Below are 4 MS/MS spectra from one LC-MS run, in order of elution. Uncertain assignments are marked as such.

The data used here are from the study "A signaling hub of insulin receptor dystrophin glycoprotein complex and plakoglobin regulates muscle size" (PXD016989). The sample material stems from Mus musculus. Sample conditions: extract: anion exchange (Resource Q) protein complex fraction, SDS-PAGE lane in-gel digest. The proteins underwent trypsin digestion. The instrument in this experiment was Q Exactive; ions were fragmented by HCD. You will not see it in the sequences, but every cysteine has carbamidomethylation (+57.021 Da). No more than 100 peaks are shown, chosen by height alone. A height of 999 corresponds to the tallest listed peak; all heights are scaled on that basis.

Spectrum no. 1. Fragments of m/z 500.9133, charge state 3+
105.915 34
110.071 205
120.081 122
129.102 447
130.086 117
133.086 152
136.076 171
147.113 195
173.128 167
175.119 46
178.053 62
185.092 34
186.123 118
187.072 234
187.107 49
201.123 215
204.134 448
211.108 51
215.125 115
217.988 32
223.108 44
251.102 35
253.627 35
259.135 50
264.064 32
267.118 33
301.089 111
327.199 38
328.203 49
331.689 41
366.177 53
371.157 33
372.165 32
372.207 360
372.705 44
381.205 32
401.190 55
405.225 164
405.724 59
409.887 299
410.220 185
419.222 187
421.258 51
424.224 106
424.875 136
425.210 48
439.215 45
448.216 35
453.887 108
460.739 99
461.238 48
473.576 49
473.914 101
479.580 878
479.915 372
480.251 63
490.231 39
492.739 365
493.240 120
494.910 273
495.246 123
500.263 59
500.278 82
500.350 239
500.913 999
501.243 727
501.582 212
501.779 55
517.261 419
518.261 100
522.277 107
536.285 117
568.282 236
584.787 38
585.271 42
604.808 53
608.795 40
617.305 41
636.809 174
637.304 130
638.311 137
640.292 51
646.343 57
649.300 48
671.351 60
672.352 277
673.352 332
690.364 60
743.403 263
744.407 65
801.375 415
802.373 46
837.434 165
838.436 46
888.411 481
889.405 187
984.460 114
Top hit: LS[+27.9949]HRPAFM[+15.9949]PSEGK
P(correct): 0.45
Lower-ranked matches: [+27.9949]-LSHRPAFM[+15.9949]PSEGK (0.40)
These differ only in where the modification sits.
Protein match: Alpha-actinin-3 (Actn3, O88990)
Location: 360-372
Organism: Mus musculus
Explained peaks (top candidate): y1 = 147.11, y2 = 204.13, y5 = 517.26, y5++ = 259.14, y9++ = 490.23, y10++ = 568.28, y11++ = 636.81, y11+++ = 424.88, b3 = 366.18, b4 = 522.28, b6 = 690.36, b7 = 837.43, b7++ = 419.22, b8 = 984.46, b8++ = 492.74, b10++ = 584.79, b11++ = 649.30, y1-H2O = 129.10, y1-NH3 = 130.09, y2-H2O = 186.12, y2-NH3 = 187.11, y10-CH4SO++ = 536.29, y11-CH4SO++ = 604.81, b2-H2O = 211.11, b6-H2O = 672.35, b6-NH3 = 673.35, b11-H2O++ = 640.29, a2 = 201.12, parent-CH4SO+++ = 479.58, parent-H2O+++ = 494.91, parent+++ = 500.91, int(PS) = 185.09, int(EG) = 187.07, int(PSEG) = 371.16, imm H = 110.07, imm F = 120.08, y11+++ isotope = 425.21, parent-CH4SO+++ isotope = 479.92, parent-CH4SO+++ 2nd isotope = 480.25, b8++ isotope = 493.24, parent-H2O+++ isotope = 495.25, parent+++ isotope = 501.24, parent+++ 2nd isotope = 501.58, y5 isotope = 518.26, b7 isotope = 838.44

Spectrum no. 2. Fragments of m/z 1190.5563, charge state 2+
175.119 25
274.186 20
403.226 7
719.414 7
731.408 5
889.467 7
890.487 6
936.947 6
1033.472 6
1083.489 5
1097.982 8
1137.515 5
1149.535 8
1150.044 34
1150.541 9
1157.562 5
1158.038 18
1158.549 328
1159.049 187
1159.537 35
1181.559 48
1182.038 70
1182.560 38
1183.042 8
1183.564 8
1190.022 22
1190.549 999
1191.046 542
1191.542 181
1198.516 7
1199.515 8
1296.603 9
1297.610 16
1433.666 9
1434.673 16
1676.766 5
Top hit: GKEEM[+15.9949]LNQHDYESASLQEVR at M+1
P(correct): 0.85
Elemental formula: C98H155N29O38S
Calculated mass: 2378.0809 Da
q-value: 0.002
Protein match: Alpha-actinin-3 (Actn3, O88990)
Location: 425-444
Organism: Mus musculus
Order not shown by the fragments: G1-Q8, Y11-E12, S13-A14, S15-Q17
Explained peaks: y1 = 175.12, y2 = 274.19, y3 = 403.23, y6 = 731.41, y8 = 889.47, y11 = 1296.60, y12 = 1433.67, b9 = 1083.49, b10 = 1198.52, b10 isotope = 1199.52, y11 isotope = 1297.61, y12 isotope = 1434.67

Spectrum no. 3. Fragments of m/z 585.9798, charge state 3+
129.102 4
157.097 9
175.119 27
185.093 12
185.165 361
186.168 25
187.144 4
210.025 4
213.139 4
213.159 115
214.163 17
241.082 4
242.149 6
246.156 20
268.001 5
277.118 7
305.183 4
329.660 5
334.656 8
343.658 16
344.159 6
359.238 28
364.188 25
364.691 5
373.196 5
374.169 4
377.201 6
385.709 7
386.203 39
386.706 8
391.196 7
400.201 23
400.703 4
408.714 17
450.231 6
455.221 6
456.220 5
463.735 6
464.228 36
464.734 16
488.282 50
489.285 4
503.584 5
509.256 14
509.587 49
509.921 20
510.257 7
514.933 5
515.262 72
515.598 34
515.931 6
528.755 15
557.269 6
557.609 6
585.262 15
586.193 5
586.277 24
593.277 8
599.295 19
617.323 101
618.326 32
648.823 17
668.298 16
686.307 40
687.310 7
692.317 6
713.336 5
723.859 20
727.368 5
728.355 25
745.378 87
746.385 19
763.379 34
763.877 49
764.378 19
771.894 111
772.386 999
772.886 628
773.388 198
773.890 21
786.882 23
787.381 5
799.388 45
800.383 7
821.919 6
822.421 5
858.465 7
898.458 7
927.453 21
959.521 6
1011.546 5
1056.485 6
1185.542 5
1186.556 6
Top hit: LVPSRDQ[+0.9840]TLQEELAR
P(correct): 0.85
Elemental formula: C74H126N22O27
Calculated mass: 1754.9163 Da
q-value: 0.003
Protein match: Alpha-actinin-3 (Actn3, O88990)
Location: 623-637
Organism: Mus musculus
Order not shown by the fragments: S4-Q7
Explained peaks: y1 = 175.12, y2 = 246.16, y3 = 359.24, y4 = 488.28, y5 = 617.32, y6 = 745.38, y6++ = 373.20, y7 = 858.47, y8 = 959.52, y12++ = 723.86, y13++ = 772.39, y13+++ = 515.26, y14++ = 821.92, b2 = 213.16, b8 = 898.46, b9 = 1011.55, y6-H2O = 727.37, y6-NH3 = 728.36, y6-H2O++ = 364.19, y10-NH3 = 1186.56, y13-H2O++ = 763.38, y13-NH3++ = 763.88, a2 = 185.17, int(PS-CO) = 157.10, int(PS) = 185.09, int(LQ) = 242.15, int(PSRD) = 456.22, int(PSRDQ[+0.9840]) = 585.26, int(PSRDQ[+0.9840]T) = 686.31, a2 isotope = 186.17, b2 isotope = 214.16, y6-H2O++ isotope = 364.69, y4 isotope = 489.29, y13+++ isotope = 515.60, y13+++ 2nd isotope = 515.93, y5 isotope = 618.33, int(PSRDQ[+0.9840]T) isotope = 687.31, y6 isotope = 746.39, y13-NH3++ isotope = 764.38, y13++ isotope = 772.89, y13++ 2nd isotope = 773.39, y13++ 3rd isotope = 773.89, y14++ isotope = 822.42

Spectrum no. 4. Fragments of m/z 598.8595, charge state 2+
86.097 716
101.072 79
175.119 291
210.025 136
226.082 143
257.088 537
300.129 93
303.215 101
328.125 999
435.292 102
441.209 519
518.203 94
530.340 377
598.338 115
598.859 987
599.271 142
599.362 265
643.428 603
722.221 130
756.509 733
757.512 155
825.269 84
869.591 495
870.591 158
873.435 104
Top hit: [+27.9949]-NNALLLQVKR
P(correct): 0.90
Elemental formula: C52H93N17O15
Calculated mass: 1195.7037 Da
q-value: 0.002
Protein match: Titin (Ttn, A2ASS6)
Location: 9190-9199
Organism: Mus musculus
Order not shown by the fragments: N1-N2, Q7-V8
Explained peaks: y1 = 175.12, y2 = 303.22, y4 = 530.34, y5 = 643.43, y6 = 756.51, y7 = 869.59, b2 = 257.09, b3 = 328.13, b4 = 441.21, a3 = 300.13, parent++ = 598.86, imm L/I = 86.10, imm Q = 101.07, parent++ isotope = 599.36, y6 isotope = 757.51, y7 isotope = 870.59